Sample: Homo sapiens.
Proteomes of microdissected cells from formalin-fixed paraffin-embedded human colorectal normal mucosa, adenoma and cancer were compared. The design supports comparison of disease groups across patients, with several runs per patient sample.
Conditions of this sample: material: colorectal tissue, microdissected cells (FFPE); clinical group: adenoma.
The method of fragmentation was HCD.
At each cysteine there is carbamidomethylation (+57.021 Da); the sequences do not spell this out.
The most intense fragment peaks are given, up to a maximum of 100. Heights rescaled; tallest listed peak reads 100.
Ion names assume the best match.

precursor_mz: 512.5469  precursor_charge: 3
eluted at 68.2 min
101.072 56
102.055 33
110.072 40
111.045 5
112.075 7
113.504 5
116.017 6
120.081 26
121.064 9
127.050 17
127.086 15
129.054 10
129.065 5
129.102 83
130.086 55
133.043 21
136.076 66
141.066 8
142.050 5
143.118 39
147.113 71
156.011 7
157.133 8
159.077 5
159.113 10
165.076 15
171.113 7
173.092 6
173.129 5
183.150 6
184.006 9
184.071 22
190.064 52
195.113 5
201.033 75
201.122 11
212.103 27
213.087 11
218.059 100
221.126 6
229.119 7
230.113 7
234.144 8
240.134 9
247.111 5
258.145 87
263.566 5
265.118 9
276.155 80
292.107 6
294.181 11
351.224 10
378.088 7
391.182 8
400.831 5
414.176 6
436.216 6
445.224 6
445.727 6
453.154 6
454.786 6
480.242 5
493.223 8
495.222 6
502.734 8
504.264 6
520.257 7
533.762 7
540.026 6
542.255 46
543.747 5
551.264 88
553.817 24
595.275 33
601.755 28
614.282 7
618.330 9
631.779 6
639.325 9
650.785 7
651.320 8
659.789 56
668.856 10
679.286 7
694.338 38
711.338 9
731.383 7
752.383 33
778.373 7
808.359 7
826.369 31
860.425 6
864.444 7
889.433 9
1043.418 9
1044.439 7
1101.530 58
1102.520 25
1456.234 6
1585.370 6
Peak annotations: {"147.113": "y(1) +K", "276.155": "y(2) +E", "391.182": "y(3) +D", "504.264": "y(4) +L", "752.383": "y(6) +TF", "889.433": "y(7) +H", "445.224": "y(7)(2+)", "502.734": "y(8)(2+) +D", "1101.530": "y(9) +P", "551.264": "y(9)(2+)", "659.789": "y(11)(2+) +GC", "218.059": "b(2) +GC", "129.102": "y(1)-H2O", "130.086": "y(1)-NH3", "258.145": "y(2)-H2O", "436.216": "y(7)-H2O(2+)", "542.255": "y(9)-H2O(2+)", "650.785": "y(11)-H2O(2+)", "190.064": "a(2)", "201.122": "int LD-CO", "213.087": "int PD", "229.119": "int LD", "378.088": "int CGC", "102.055": "imm. E", "110.072": "imm. H", "120.081": "imm. F", "133.043": "imm. C(cam)", "445.727": "y(7)(2+) 13C"}
Sequence: GCGCPDHTFLDEK
Match probability: 0.99
Chemical formula: C63H94N18O23S2
Calculated monoisotopic mass: 1534.6181 Da
Precursor mass error: +0.5 ppm
Bond coverage: 9 of 12
Protein's organism: Homo sapiens
Measured neutral mass: 1534.619 Da
Residues the ladder does not order: G1-C2, G3-C4, T8-F9